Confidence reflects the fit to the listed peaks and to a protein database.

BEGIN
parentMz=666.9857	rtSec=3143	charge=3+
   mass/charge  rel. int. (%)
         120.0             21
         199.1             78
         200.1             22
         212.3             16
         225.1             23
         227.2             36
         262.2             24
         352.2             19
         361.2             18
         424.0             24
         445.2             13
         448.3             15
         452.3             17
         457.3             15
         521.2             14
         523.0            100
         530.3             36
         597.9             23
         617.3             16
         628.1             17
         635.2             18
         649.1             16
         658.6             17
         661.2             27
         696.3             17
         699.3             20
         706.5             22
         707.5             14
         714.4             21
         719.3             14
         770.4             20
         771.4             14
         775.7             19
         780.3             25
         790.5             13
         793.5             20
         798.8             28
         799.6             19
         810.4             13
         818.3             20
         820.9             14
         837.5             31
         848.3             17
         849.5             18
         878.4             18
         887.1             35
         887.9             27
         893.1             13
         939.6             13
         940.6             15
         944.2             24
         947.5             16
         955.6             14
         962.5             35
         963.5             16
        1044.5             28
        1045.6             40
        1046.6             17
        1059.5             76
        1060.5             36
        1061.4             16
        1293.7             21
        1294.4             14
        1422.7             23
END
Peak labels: 262.2 -> y2, 361.2 -> y3, 719.3 -> y6, 848.3 -> y7, 962.5 -> y8, 1059.5 -> y9, 530.3 -> y9++, 1293.7 -> y11, 780.3 -> y13++, 837.5 -> y14++, 887.1 -> y15++, 227.2 -> b2, 706.5 -> b6, 793.5 -> b7, 940.6 -> b8, 199.1 -> a2, 661.2 -> p-H2O+++, 120.0 -> immonium F, 963.5 -> y8 M+1, 1060.5 -> y9 M+1
First choice: ILVN[+0.9840]HQSFPNEENDVDK, probability 0.65; alternatively ILVNHQ[+0.9840]SFPNEENDVDK, probability 0.35
Protein's organism: Homo sapiens | Neutral mass: 1997.935 Da

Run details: The sample was sourced from Homo sapiens. The peptides result from digestion with trypsin. Recorded with HCD fragmentation (instrument: Orbitrap Eclipse). Fragments were measured at unit resolution, so match them within 0.5 m/z.